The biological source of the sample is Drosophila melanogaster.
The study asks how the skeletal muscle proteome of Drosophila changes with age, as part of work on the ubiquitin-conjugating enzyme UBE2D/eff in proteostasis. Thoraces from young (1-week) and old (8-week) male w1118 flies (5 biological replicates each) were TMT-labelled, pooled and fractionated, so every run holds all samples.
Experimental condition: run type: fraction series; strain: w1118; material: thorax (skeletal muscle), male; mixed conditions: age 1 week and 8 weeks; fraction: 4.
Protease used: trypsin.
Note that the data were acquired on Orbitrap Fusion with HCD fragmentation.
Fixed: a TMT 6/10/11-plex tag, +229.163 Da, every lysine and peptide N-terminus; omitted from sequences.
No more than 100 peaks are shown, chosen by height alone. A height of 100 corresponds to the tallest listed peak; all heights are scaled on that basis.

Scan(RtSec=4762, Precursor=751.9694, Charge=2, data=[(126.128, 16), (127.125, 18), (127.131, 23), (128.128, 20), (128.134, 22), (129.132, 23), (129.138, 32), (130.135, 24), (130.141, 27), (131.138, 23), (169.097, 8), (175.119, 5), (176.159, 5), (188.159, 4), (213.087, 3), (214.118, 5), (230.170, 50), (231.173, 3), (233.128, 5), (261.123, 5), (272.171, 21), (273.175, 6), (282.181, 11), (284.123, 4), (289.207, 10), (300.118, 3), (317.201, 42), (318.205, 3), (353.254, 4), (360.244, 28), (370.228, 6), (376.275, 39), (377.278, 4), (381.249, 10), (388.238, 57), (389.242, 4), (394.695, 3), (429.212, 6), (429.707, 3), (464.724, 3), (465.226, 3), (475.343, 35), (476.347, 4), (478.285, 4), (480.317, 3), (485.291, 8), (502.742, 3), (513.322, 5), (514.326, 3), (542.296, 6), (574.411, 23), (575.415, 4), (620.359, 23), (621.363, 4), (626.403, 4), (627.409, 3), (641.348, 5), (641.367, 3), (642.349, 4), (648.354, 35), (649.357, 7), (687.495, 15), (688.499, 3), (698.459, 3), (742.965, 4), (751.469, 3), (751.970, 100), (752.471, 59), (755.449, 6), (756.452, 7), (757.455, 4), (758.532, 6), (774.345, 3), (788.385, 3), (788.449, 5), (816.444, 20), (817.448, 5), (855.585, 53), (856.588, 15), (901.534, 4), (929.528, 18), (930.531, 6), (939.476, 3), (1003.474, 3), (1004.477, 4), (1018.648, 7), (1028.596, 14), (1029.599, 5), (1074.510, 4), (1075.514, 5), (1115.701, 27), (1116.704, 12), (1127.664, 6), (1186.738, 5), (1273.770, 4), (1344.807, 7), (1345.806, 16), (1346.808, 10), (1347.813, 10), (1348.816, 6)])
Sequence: SAPYPALVVK - 0.99
Chemical formula: C66[13C]8H121N13[15N]2O17 | Theoretical neutral mass: 1501.9274 Da | Error: -2.1 ppm | Matched intensity: 84% | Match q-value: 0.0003
Assignments: y1 376.275, y2 475.343, y3 574.411, y4 687.495, y5 758.532, y6 855.585, y7 1018.648, y8 1115.701, y9 1186.738, b1 317.201, b2 388.238, b3 485.291, b4 648.354, b6 816.444, b7 929.528, b8 1028.596, b9 1127.664, b2-18 370.228, a1 289.207, a2 360.244, a4 620.359, a6 788.449, a7 901.534, precursor-18^2 742.965, precursor^2 751.970, internal AP 169.097, internal PY-28 233.128, internal PY 261.123, internal PAL 282.181, internal PALV 381.249, internal APYP 429.212, internal PALVV 480.317, internal PYPAL 542.296, internal PYPALV 641.367, cleaved tag 230.170, reporter 126.128, reporter 127.125, reporter 127.131, reporter 128.128, reporter 128.134, reporter 129.132, reporter 129.138, reporter 130.135, reporter 130.141, reporter 131.138, cleaved tag+i 231.173, b1+i 318.205, y1+i 377.278, b2+i 389.242, y2+i 476.347, y3+i 575.415, a4+i 621.363, b4+i 649.357, y4+i 688.499, precursor^2+i 752.471, b6+i 817.448, y6+i 856.588, b7+i 930.531, b8+i 1029.599, y8+i 1116.704